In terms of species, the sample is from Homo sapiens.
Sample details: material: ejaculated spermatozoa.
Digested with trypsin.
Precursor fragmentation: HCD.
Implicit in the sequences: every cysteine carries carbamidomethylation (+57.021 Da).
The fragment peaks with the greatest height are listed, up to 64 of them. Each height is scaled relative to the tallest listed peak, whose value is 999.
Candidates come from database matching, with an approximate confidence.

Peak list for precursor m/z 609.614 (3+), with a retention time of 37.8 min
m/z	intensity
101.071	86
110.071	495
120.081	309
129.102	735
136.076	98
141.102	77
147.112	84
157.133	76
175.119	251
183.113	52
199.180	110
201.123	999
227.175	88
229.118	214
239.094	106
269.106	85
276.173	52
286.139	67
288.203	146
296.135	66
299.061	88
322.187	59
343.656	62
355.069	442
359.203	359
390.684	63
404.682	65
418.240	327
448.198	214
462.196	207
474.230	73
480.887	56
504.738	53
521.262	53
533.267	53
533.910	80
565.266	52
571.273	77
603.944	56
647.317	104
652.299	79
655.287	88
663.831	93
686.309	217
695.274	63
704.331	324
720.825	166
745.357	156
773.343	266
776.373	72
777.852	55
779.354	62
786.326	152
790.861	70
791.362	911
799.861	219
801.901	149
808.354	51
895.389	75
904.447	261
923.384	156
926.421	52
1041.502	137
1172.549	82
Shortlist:
1. DLGTHMMHLSGNDSGVR	99%
PTMs: none
Monoisotopic mass: 1825.8200 Da
Matched peaks: {"175.12": "y1", "418.24": "y4", "533.27": "y5", "704.33": "y7", "791.36": "y8", "904.45": "y9", "1041.50": "y10", "1172.55": "y11", "652.30": "y12(2+)", "720.83": "y13(2+)", "799.86": "y15(2+)", "571.27": "y16(3+)", "229.12": "b2", "286.14": "b3", "655.29": "b6", "786.33": "b7", "923.38": "b8", "462.20": "b8(2+)", "790.86": "y15-H2O(2+)", "201.12": "a2", "895.39": "a8", "269.11": "HM internal", "296.14": "GTH internal", "110.07": "immonium H"}